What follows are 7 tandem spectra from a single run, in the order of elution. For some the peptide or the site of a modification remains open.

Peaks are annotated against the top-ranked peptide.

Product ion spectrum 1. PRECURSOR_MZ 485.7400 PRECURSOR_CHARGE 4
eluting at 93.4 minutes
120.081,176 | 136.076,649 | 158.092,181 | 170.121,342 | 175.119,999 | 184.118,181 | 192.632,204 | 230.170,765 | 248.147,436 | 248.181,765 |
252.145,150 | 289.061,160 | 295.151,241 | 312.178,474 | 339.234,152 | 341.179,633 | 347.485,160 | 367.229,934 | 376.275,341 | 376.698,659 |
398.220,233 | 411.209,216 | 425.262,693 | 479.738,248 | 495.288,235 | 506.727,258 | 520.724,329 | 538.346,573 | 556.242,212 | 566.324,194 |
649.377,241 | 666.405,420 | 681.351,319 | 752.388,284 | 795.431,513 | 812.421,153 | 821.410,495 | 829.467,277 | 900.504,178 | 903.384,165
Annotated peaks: y1+ at 175.119; y2+ at 312.178; y3+ at 425.262; y4+ at 538.346; y5+ at 666.405; y6+ at 829.467; y7+ at 900.504; b1+ at 367.229; b1++ at 184.118; b2+ at 495.288; b2++ at 248.147; b3+ at 566.324; b4+ at 681.351; b4++ at 341.179; b5+ at 752.388; b5++ at 376.698; b6+ at 903.384; b7++ at 520.724; b7+++ at 347.485; b8++ at 556.242; y1-NH3+ at 158.092; y2-NH3+ at 295.151; y5-NH3+ at 649.377; a1+ at 339.234; int. C[Trioxidation]H at 289.061; Y immonium at 136.076; cleaved tag at 230.170
Suggested sequence: [TMT6plex]-HQADAC[Trioxidation]HAYQIIHR
Confidence: high, 90%
Close rivals: n/a
Elemental formula: C79[13C]4H127N26[15N]O25S; Source protein: Legumain (LGMN, Q99538); Taxon: Homo sapiens; Order taken from the database: none

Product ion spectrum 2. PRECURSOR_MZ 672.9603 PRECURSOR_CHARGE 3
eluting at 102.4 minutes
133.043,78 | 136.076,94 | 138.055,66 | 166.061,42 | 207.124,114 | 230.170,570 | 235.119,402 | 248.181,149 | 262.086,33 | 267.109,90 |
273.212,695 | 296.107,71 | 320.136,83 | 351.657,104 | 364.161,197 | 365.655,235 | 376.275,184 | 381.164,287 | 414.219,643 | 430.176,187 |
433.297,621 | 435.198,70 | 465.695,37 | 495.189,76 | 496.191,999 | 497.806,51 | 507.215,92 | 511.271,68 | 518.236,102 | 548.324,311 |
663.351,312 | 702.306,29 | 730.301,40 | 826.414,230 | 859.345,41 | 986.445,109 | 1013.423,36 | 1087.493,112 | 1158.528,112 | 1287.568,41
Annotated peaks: y1+ at 376.275; y2+ at 433.297; y3+ at 548.324; y4+ at 663.351; y5+ at 826.414; y6+ at 986.445; y7+ at 1087.493; y8+ at 1158.528; y9+ at 1287.568; b1+ at 381.164; b2+ at 496.191; b4+ at 730.301; b4++ at 365.655; b5+ at 859.345; b5++ at 430.176; b6++ at 465.695; b7-H2O+ at 1013.423; b7-H2O++ at 507.215; a4+ at 702.306; int. PH-CO at 207.124; int. PH at 235.119; int. TC[Carbamidomethyl] at 262.086; int. HE at 267.109; int. PHE at 364.161; int. PHEA at 435.198; C(cam) immonium at 133.043; Y immonium at 136.076; cleaved tag at 230.170
Suggested sequence: [TMT6plex]-C[Trioxidation]DPHEATC[Carbamidomethyl]YDDGK[TMT6plex]
Confidence: high, 90%
Close rivals: n/a
Elemental formula: C76[13C]8H127N19[15N]2O32S2; Source protein: Fibronectin (FN1, P02751); Taxon: Homo sapiens; Order taken from the database: P3-H4

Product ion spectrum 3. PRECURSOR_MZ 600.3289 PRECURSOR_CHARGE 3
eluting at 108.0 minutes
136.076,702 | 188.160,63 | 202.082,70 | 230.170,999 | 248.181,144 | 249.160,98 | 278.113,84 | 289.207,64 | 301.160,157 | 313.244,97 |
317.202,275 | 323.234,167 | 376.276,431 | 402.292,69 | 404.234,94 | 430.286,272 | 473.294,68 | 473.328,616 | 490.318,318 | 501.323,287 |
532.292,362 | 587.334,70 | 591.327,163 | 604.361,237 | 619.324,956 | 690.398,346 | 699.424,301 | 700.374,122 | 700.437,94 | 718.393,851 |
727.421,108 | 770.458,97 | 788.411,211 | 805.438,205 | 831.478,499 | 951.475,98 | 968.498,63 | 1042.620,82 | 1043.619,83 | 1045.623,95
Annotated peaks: y1+ at 376.276; b1+ at 317.202; b3+ at 532.292; b4+ at 619.324; b5+ at 718.393; b6+ at 831.478; a1+ at 289.207; a4+ at 591.327; a5+ at 690.398; cleaved tag at 230.170
Suggested sequence: [TMT6plex]-SQSSVLADSETSK[TMT6plex] with an M+2 precursor
Confidence: very high, 98%
Close rivals: n/a
Elemental formula: C69[13C]8H131N17[15N]2O29; Source protein: Mucin-16 (MUC16, Q8WXI7); Taxon: Homo sapiens; Order taken from the database: Q2-S3, A7-S12

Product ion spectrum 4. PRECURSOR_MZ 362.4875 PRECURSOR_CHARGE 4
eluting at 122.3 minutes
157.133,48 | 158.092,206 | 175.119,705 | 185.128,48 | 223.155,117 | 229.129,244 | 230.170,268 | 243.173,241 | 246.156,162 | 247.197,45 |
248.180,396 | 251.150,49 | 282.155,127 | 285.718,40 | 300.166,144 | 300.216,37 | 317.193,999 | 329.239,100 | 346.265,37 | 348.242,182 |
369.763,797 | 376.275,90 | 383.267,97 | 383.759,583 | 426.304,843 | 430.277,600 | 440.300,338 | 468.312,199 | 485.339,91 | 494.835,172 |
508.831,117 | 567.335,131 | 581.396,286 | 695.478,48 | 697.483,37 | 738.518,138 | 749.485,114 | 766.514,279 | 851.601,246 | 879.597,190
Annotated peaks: y1+ at 175.119; y2+ at 246.156; y3+ at 317.193; y4+ at 430.277; y5+ at 567.335; b1+ at 329.239; b2+ at 485.339; b2++ at 243.173; b4+ at 695.478; b4++ at 348.242; b5+ at 766.514; b5++ at 383.759; b6+ at 879.597; b6++ at 440.300; b7++ at 508.831; y1-NH3+ at 158.092; y2-NH3+ at 229.129; y3-NH3+ at 300.166; b2-NH3+ at 468.312; b3-NH3+ at 581.396; b5-NH3+ at 749.485; a5+ at 738.518; a6+ at 851.601; int. AL-CO at 157.133; int. AL at 185.128; int. LH-CO at 223.155; int. LH at 251.150; cleaved tag at 230.170
Suggested sequence: [TMT6plex]-VRLPALHIAAR with an M+1 precursor
Confidence: very high, 99%
Close rivals: n/a
Elemental formula: C63[13C]4H117N20[15N]O14; Order taken from the database: L3-P4

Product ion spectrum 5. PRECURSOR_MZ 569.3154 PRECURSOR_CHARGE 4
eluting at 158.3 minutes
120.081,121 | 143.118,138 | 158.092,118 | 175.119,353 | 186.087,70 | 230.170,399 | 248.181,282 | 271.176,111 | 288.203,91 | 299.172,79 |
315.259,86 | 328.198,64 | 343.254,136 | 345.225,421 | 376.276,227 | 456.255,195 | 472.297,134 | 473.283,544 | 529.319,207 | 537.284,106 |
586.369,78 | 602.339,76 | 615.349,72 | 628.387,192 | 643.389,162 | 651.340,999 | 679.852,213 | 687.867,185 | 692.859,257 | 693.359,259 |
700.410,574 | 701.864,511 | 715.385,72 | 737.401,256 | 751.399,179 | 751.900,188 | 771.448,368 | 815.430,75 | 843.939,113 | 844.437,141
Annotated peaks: y1+ at 175.119; y2+ at 288.203; y3+ at 345.225; y4+ at 473.283; y5+ at 586.369; y6+ at 643.389; y7+ at 700.410; y8+ at 771.448; b1+ at 343.254; b2+ at 472.297; b3+ at 529.319; b4+ at 628.387; b7++ at 537.284; b9++ at 651.340; b10++ at 701.864; b11++ at 751.399; b13++ at 815.430; b14++ at 843.939; y1-NH3+ at 158.092; y2-NH3+ at 271.176; y3-NH3+ at 328.198; y4-NH3+ at 456.255; b10-H2O++ at 692.859; a1+ at 315.259; int. QG at 186.087; int. GLQ at 299.172; cleaved tag at 230.170; b10-H2O++ isotope at 693.359; b11++ isotope at 751.900; b14++ isotope at 844.437
Suggested sequence: [TMT6plex]-LEGVC[Carbamidomethyl]ERLDTVAGGLQGLR with an M+2 precursor
Confidence: very high, 99%
Close rivals: n/a
Elemental formula: C93[13C]4H167N28[15N]O31S; Source protein: EMILIN-1 (EMILIN1, Q9Y6C2); Taxon: Homo sapiens; Order taken from the database: C5-R7, L8-D9

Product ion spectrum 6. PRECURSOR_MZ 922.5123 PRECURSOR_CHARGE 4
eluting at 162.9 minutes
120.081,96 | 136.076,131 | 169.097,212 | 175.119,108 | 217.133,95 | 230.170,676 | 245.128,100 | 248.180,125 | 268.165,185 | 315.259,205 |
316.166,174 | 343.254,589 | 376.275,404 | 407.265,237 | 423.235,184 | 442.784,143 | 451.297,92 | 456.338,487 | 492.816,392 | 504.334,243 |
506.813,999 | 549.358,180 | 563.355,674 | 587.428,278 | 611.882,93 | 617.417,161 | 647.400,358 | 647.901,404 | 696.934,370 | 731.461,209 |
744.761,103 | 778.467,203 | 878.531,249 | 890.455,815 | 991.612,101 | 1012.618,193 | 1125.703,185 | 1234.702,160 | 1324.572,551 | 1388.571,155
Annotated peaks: y1+ at 376.275; y2+ at 504.334; y3+ at 617.417; y4+ at 731.461; y5+ at 878.531; y6+ at 991.612; y8+ at 1234.702; b1+ at 587.428; b3++ at 407.265; b4++ at 442.784; b5+ at 1012.618; b5++ at 506.813; b6+ at 1125.703; b6++ at 563.355; b7++ at 611.882; b8++ at 647.400; b9++ at 696.934; b10++ at 778.467; int. PA at 169.097; int. PF-CO at 217.133; int. PF at 245.128; int. PAV at 268.165; int. PFA at 316.166; F immonium at 120.081; Y immonium at 136.076; cleaved tag at 230.170; b8++ isotope at 647.901
Suggested sequence: [TMT6plex]-K[TMT6plex]PEAQLPAVYPFAAAM[Oxidation]YQNELFNLQK[TMT6plex] with an M+2 precursor
Confidence: moderate, 80%
Close rivals: [TMT6plex]-K[TMT6plex]PEAQLPAVYP[Oxidation]FAAAMYQNELFNLQK[TMT6plex] with an M+2 precursor (very low, 15%)
Same sequence; the site is what is uncertain.
Source protein: Ras GTPase-activating-like protein IQGAP2 (IQGAP2, Q13576); Taxon: Homo sapiens

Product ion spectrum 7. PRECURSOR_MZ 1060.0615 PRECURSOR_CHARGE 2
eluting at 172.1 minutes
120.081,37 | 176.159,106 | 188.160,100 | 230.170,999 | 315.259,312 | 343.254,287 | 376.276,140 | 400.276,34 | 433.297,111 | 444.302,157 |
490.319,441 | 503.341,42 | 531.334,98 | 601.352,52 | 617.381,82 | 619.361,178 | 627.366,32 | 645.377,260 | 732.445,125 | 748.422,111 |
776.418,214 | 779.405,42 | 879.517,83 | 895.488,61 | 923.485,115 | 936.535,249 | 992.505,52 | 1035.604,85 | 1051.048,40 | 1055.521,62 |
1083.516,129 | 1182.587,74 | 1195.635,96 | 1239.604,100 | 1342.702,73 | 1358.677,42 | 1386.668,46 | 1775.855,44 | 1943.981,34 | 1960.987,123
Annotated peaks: y1+ at 376.276; y2+ at 433.297; y3+ at 490.319; y4+ at 619.361; y5+ at 732.445; y6+ at 879.517; y7+ at 936.535; y8+ at 1035.604; y9+ at 1195.635; y10+ at 1342.702; y14+ at 1775.855; b1+ at 343.254; b2+ at 444.302; b3+ at 531.334; b4+ at 645.377; b5+ at 776.418; b6+ at 923.485; b7+ at 1083.516; b8+ at 1182.587; b9+ at 1239.604; b10+ at 1386.668; y4-H2O+ at 601.352; b4-H2O+ at 627.366; a1+ at 315.259; a3+ at 503.341; a4+ at 617.381; a5+ at 748.422; a6+ at 895.488; a7+ at 1055.521; a10+ at 1358.677; p-NH3++ at 1051.048; F immonium at 120.081; cleaved tag at 230.170
Suggested sequence: [TMT6plex]-ITSNMFC[Carbamidomethyl]VGFLEGGK[TMT6plex] with an M+1 precursor
Confidence: very high, 99%
Close rivals: n/a
Elemental formula: C89[13C]8H154N20[15N]2O26S2; Order taken from the database: none

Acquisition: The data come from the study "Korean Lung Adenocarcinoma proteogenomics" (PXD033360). The sample was sourced from Homo sapiens. Proteolysis was carried out with trypsin. Acquisition: HCD on Q Exactive.